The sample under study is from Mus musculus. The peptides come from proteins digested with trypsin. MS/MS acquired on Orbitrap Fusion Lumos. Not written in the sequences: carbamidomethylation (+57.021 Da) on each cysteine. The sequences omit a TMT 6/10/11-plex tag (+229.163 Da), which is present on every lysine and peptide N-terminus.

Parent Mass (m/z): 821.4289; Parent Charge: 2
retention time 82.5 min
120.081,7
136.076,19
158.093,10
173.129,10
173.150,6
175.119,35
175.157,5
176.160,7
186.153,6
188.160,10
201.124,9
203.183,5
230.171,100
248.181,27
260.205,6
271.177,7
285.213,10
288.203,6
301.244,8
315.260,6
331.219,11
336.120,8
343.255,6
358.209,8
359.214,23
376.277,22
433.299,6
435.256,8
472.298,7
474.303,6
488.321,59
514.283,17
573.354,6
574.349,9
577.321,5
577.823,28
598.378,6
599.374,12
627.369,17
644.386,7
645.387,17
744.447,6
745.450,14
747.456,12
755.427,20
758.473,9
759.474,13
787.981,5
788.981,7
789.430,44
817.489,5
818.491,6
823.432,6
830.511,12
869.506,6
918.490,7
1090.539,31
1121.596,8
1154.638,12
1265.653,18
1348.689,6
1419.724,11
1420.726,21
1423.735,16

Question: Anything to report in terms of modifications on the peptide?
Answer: Yes, oxidation on M1.

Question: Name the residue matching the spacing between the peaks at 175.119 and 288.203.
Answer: Peak-to-peak difference 113.084; matches leucine or isoleucine (L/I), residue mass 113.084.

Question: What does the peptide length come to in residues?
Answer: Residues: 13.

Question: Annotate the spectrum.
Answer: 136.076: imm(Y) | 158.093: y1-NH3 | 175.119: y1 | 230.171: tag ion | 271.177: y2-NH3 | 288.203: y2 | 358.209: y3-NH3 | 488.321: y4 | 514.283: b4-CH4SO | 627.369: b5-CH4SO | 755.427: b6-CH4SO | 789.430: precursor-CH4SO^2 | 823.432: y7 | 918.490: b7-CH4SO | 1090.539: b9-CH4SO | 1121.596: y10 | 1265.653: y12

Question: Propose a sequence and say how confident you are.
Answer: M[Oxidation]GSGIQYGDISLR
Probability: 99%

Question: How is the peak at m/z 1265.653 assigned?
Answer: For m/z 1265.653, the assignment is y12: the last 12 residues (GSGIQYGDISLR), charge 1+.

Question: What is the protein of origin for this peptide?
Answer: Ras-related protein Rab-4B (Rab4b, Q91ZR1), residues 183 to 195.